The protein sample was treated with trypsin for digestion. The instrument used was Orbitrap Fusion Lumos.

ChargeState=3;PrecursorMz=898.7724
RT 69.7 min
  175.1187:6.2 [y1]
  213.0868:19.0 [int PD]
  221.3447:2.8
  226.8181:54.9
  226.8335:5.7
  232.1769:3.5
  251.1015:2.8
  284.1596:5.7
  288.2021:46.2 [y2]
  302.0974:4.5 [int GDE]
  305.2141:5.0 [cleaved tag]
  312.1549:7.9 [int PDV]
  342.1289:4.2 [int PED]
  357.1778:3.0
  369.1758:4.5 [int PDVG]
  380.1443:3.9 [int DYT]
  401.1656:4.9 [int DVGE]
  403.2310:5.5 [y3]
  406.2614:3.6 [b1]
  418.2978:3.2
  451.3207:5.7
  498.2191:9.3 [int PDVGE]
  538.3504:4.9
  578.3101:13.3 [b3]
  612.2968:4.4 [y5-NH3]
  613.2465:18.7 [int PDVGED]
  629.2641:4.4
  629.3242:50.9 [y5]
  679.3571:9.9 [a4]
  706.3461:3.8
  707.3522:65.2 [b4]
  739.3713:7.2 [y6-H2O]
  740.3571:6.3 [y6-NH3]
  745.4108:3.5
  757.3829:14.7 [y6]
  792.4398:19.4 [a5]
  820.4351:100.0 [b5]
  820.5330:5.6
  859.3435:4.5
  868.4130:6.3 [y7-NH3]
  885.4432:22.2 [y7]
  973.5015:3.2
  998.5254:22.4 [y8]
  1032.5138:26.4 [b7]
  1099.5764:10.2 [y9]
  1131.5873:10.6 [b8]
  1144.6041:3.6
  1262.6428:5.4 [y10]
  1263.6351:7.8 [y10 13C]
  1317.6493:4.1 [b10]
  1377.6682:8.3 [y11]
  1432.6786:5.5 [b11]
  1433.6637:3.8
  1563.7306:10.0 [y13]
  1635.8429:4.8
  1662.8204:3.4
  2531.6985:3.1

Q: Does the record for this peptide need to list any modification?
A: Yes, the peptide has a TMTpro tag on the N-terminus.

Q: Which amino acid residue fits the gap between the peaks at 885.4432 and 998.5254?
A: Gap: 113.0822 | Match: leucine or isoleucine (L/I) | Residue mass: 113.0841

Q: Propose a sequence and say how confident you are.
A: [+304.2071]-TGDEIPDVGEDYTLQQPEDIR (confidence 0.99)

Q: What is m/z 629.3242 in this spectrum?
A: m/z 629.3242 is labelled y5, which refers to the last 5 residues (PEDIR), charge 1+.

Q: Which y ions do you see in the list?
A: y1, y2, y3, y5, y6, y7, y8, y9, y10, y11 and y13.

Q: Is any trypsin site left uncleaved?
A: Missed sites: 0.

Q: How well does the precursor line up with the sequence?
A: Theory gives m/z 898.7737; the error is then -1.4 ppm.